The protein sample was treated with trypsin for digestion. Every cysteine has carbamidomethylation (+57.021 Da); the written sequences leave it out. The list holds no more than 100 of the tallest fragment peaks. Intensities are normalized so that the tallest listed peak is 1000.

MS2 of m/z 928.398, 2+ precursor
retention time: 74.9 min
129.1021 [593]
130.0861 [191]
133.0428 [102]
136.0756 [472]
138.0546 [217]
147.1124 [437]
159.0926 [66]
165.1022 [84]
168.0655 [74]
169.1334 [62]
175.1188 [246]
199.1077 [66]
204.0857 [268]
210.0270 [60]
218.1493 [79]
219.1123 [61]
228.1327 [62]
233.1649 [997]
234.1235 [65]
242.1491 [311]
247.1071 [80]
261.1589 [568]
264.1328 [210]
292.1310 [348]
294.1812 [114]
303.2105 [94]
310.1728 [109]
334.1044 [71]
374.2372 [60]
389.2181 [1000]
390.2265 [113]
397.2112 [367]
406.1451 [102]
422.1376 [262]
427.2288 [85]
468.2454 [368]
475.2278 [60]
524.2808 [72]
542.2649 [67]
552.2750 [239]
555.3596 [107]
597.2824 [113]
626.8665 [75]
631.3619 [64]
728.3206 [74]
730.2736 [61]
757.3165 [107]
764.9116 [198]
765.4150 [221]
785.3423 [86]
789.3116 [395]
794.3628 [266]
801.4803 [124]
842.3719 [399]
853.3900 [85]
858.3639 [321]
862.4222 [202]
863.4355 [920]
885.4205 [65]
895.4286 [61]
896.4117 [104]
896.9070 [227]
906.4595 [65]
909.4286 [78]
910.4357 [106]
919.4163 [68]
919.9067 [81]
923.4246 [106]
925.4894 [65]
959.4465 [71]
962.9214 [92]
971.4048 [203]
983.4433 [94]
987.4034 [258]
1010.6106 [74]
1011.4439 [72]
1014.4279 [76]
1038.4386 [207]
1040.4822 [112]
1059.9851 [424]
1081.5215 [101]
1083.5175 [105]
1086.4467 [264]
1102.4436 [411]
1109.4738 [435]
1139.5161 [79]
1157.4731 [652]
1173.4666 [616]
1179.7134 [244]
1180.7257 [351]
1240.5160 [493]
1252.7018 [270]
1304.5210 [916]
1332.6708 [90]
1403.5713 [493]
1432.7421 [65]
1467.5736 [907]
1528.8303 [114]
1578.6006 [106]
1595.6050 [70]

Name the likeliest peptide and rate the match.
* FLQYM(+15.99)ADEGGMEASYK | 85%
* FLQYMADEGGM(+15.99)EASYK | 10%

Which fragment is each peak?
129.1021 → y1-H2O
130.0861 → y1-NH3
136.0756 → imm. Y
147.1124 → y1
233.1649 → a2
242.1491 → int. LQ
261.1589 → b2
310.1728 → y2
334.1044 → int. M(+15.99)AD
389.2181 → b3
397.2112 → y3
468.2454 → y4
552.2750 → b4
597.2824 → y5
728.3206 → y6
785.3423 → y7
789.3116 → y14-H2O++
842.3719 → y8
971.4048 → y9
1014.4279 → b8
1086.4467 → y10
1157.4731 → y11
1240.5160 → y12-CH4SO
1304.5210 → y12
1403.5713 → y13-CH4SO
1467.5736 → y13
1578.6006 → y14-NH3
1595.6050 → y14

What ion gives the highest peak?
Peak m/z 389.2181 -> b3: the first 3 residues (FLQ), charge 1+.

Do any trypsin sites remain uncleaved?
It has none.